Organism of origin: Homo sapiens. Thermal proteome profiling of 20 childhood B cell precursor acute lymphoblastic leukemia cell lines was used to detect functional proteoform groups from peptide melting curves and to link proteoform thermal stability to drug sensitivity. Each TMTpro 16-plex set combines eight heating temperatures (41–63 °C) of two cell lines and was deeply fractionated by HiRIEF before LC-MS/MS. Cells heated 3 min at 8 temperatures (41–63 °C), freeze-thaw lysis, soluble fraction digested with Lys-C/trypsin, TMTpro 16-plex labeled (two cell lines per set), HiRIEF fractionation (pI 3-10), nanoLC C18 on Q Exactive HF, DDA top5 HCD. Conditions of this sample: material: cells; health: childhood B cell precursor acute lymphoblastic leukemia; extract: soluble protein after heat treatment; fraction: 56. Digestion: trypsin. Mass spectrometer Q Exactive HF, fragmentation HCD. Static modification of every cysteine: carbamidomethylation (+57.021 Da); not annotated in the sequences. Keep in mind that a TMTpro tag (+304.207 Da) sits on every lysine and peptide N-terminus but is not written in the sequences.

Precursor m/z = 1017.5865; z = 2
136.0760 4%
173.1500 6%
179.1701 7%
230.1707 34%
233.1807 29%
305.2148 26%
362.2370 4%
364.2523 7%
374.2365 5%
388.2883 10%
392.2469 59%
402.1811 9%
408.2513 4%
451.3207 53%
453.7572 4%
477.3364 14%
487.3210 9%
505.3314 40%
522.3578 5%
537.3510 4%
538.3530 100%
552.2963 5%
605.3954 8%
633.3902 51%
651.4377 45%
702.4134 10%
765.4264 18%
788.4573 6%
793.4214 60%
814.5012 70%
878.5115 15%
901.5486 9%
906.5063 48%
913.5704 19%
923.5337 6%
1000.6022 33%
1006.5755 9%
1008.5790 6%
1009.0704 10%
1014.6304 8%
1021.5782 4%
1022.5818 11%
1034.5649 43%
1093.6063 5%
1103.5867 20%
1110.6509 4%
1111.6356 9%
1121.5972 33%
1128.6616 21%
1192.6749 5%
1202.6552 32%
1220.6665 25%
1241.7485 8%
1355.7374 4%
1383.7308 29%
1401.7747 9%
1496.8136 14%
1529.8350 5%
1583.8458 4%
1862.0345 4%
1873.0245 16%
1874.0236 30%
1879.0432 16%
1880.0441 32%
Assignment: SIQCIQSVYISK [near certain]
Mods: only the fixed ones; Theoretical neutral mass: 2033.1476 Da; Share of listed intensity explained: 79%; Bond coverage: 11 of 11; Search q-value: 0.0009; Precursor neutral mass: 2033.158 Da; Order not fixed by the main ion series: none
Ions assigned:
* 538.3530 = y2
* 814.5012 = y4
* 793.4214 = b4
* 392.2469 = b1
* 451.3207 = y1
* 633.3902 = b3
* 906.5063 = b5
* 651.4377 = y3
* 1034.5649 = b6
* 505.3314 = b2
* 1121.5972 = b7
* 1000.6022 = y6
* 1202.6552 = b8-H2O
* 1383.7308 = b9
* 305.2148 = whole tag
* 1220.6665 = b8
* 1128.6616 = y7
* 1103.5867 = b7-H2O
* 913.5704 = y5
* 765.4264 = y10²⁺
* 878.5115 = a5
* 1496.8136 = b10
* 477.3364 = a2
* 1009.0704 = p-NH3²⁺
* 402.1811 = int. IQC
* 487.3210 = b2-H2O
* 1401.7747 = y9
* 1006.5755 = a6
* 1111.6356 = y7-NH3
* 605.3954 = a3
* 1241.7485 = y8
* 364.2523 = a1
* 1008.5790 = p-H2O²⁺
* 1529.8350 = y10
* 1192.6749 = a8
* 1093.6063 = a7
* 1355.7374 = a9
* 1110.6509 = y7-H2O
* 1583.8458 = b11
* 136.0760 = imm(Y)